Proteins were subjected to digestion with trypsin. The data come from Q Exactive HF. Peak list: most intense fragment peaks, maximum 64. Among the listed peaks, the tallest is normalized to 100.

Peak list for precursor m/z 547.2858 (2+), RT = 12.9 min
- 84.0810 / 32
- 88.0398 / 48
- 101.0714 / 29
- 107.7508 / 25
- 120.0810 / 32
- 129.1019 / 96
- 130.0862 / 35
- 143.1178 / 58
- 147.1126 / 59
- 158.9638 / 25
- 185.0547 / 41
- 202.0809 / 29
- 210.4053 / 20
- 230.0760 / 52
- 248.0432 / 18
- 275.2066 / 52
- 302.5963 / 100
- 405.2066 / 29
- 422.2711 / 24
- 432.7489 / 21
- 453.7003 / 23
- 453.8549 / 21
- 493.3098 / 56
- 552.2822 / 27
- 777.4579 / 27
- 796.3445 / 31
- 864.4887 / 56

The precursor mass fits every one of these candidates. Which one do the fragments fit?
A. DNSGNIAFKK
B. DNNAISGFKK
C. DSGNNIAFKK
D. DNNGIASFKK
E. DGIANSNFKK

A: DNSGNIAFKK. Matched ions (b and y): 8 for A, 6 for B, 4 for C, 6 for D and 3 for E.

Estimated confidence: 99%
Peaks accounted for: 147.1126 (y1), 275.2066 (y2), 422.2711 (y3), 493.3098 (y4), 777.4579 (y7), 864.4887 (y8), 432.7489 (y8++), 230.0760 (b2), 129.1019 (y1-H2O), 130.0862 (y1-NH3), 88.0398 (a1), 202.0809 (a2), 84.0810 (imm(K-NH3)), 120.0810 (imm(F))